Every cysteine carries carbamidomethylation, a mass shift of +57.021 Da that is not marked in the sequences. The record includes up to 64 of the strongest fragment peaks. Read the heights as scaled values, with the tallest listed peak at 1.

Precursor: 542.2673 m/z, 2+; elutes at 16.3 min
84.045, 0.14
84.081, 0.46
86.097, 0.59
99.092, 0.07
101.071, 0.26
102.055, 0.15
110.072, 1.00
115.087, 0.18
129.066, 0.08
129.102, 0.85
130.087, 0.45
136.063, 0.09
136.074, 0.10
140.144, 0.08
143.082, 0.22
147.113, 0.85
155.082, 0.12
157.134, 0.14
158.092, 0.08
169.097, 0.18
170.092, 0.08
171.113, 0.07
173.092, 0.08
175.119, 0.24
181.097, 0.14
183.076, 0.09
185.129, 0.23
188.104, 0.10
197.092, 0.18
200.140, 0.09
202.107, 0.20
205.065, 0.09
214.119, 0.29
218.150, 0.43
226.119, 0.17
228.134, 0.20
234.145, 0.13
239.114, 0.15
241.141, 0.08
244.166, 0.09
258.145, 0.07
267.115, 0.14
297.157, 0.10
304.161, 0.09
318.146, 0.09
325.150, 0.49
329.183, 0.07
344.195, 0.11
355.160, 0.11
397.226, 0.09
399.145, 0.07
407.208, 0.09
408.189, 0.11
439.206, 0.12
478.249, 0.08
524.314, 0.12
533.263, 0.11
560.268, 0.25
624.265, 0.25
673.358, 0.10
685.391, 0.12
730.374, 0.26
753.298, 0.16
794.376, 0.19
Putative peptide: HTCPQELAK (confidence 0.99)
Mods: only the fixed ones; Molecular formula: C45H74N14O15S; Mass error: +2.0 ppm; Explained intensity: 47%; Backbone bonds with an ion: 5 of 8; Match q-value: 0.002; Protein match: Mitochondrial cytochrome c oxidase subunit VIc/VIIs domain-containing protein (cox-6c, O76367); Residues: 70-78; Organism: Caenorhabditis elegans; Neutral mass: 1082.520 Da
Fragment annotation:
110.07: imm(H)
147.11: y1
129.10: y1-H2O
86.10: imm(L/I)
84.08: imm(K-NH3)
130.09: y1-NH3
218.15: y2
101.07: imm(Q)
753.30: b6
239.11: b2
102.06: imm(E)
84.05: imm(E-H2O)
685.39: y6
533.26: precursor-H2O^2
355.16: internal PQE
200.14: y2-H2O
399.15: b3

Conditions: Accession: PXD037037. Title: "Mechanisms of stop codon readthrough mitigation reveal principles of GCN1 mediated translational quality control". The study covers Caenorhabditis elegans and Homo sapiens. The sample was digested using trypsin. Which instrument and fragmentation? Q Exactive HF and HCD.